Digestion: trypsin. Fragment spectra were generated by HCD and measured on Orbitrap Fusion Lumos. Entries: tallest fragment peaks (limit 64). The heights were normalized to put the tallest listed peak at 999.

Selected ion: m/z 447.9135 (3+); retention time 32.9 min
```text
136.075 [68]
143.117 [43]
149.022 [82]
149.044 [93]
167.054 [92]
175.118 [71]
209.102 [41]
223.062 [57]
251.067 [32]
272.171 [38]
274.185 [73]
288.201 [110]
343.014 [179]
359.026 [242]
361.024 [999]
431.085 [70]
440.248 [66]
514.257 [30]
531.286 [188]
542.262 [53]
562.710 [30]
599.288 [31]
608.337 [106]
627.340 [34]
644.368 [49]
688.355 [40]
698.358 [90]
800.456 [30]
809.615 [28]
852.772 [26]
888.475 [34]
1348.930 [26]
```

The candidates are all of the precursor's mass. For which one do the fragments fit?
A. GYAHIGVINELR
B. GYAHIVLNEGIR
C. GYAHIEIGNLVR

A
Looking at matched b and y ions, we get 7 for A, 4 for B and 4 for C.

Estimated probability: 99%
Explained peaks:
- imm. Y, 136.075
- y1, 175.118
- y2, 288.201
- y4-NH3, 514.257
- y4, 531.286
- b6, 599.288
- y5-NH3, 627.340
- y5, 644.368
- b7, 698.358
- y7, 800.456